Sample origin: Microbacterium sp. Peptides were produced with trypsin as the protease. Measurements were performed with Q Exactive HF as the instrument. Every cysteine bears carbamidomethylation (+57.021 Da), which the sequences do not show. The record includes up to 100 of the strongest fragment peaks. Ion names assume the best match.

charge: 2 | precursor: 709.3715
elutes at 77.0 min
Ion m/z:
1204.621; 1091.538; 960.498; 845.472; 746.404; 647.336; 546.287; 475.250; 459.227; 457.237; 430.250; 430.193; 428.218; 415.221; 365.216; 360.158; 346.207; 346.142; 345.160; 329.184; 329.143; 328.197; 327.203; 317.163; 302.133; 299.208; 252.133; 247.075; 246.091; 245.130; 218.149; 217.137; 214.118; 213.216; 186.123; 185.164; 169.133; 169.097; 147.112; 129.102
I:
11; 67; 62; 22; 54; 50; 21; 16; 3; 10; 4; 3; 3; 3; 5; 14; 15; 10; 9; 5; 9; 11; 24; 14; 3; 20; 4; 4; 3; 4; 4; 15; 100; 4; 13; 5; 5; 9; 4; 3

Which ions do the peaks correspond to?
147.112 y1 | 218.149 y2 | 346.207 y3 | 475.250 y4 | 546.287 y5 | 647.336 y6 | 746.404 y7 | 845.472 y8 | 960.498 y9 | 1091.538 y10 | 1204.621 y11 | 214.118 b3 | 327.203 b4 | 129.102 y1-H2O | 328.197 y3-H2O | 329.184 y3-NH3 | 457.237 y4-H2O | 186.123 a3 | 299.208 a4 | 217.137 internal-IM-CO | 245.130 internal-IM | 247.075 internal-MD | 302.133 internal-TAE | 329.143 internal-AEQ | 346.142 internal-MDV | 360.158 internal-IMD | 415.221 internal-DVVT | 430.193 internal-TAEQ | 459.227 internal-VIMD

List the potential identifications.
GGVIMDVVTAEQAK (confidence 0.99)

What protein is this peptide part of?
Pyridoxal 5'-phosphate synthase subunit PdxS (pdxS, A0AAD3X558, Microbacterium maritypicum), residues 22 to 35.